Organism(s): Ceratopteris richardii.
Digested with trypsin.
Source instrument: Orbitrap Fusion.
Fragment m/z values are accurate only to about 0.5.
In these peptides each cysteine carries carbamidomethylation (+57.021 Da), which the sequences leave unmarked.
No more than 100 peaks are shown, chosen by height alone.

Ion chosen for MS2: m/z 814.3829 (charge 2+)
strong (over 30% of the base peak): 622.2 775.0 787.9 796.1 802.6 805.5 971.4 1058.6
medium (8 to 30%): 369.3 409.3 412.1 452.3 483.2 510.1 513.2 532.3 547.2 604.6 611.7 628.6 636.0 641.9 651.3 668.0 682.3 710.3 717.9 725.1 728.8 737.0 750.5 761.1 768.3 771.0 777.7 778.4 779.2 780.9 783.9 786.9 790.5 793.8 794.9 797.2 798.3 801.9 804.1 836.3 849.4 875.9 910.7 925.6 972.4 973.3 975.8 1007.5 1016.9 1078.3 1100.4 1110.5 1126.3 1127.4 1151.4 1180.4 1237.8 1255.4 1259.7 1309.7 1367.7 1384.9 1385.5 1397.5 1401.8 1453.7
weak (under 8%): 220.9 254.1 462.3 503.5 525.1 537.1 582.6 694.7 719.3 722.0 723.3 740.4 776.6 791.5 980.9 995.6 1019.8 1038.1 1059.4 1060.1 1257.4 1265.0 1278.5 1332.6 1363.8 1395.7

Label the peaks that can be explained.
547.2: y5
775.0: y8 +GNG
971.4: y10 +PV
1058.6: y11 +S
1259.7: y13 +NS
694.7: y14(2+) +E
369.3: b4
483.2: b5 +N
1255.4: b14
836.3: b9-NH3
1007.5: b11-NH3
1151.4: b13-NH3
805.5: prec-H2O(2+)
972.4: y10+i

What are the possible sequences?
APAENSSPVGNGSSEPK (confidence 99%)